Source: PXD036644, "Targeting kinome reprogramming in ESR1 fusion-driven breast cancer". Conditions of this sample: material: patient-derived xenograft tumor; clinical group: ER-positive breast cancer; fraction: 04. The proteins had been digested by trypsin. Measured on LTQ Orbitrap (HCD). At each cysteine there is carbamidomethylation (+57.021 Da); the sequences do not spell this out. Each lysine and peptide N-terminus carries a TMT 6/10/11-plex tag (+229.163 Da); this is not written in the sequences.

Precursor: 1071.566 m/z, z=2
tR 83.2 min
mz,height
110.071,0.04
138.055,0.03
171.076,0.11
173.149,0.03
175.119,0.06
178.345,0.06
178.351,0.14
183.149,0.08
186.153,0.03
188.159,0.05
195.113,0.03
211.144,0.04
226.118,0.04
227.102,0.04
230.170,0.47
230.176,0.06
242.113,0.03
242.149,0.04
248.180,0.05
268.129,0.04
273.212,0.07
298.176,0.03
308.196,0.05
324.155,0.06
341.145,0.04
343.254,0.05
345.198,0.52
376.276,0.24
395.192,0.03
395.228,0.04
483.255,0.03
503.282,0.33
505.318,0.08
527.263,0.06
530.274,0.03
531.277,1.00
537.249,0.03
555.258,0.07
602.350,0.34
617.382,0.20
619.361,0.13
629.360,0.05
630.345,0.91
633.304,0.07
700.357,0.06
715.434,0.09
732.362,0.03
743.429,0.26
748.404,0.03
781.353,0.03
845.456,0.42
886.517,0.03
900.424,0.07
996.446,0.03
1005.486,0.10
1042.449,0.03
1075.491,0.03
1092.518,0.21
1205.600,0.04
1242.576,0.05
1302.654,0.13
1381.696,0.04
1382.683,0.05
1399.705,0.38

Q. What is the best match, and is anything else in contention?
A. DWVIPPISCPENEK
Confidence in the match: very high
Lower-ranked matches: -

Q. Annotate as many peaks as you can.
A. 183.149 [int(IP-CO)], 195.113 [int(PP)], 211.144 [int(IP)], 227.102 [int(PE)], 230.170 [tag ion], 298.176 [int(PIS)], 308.196 [int(IPP)], 341.145 [int(PEN)], 345.198 [b1], 376.276 [y1], 395.228 [int(PPIS)], 503.282 [a2], 505.318 [y2], 531.277 [b2], 555.258 [int(PPISC)], 602.350 [a3], 619.361 [y3], 630.345 [b3], 700.357 [y10++], 715.434 [a4], 743.429 [b4], 748.404 [y4], 845.456 [y5], 1005.486 [y6], 1075.491 [y7-NH3], 1092.518 [y7], 1205.600 [y8], 1302.654 [y9], 1381.696 [y10-H2O], 1382.683 [y10-NH3], 1399.705 [y10]

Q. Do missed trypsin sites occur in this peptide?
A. It has none.

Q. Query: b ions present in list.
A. b1, b2, b3 and b4.

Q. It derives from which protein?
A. Cadherin-1 (CDH1, P12830, Homo sapiens), residues 155 to 168; number of other genes with the same peptide: 1.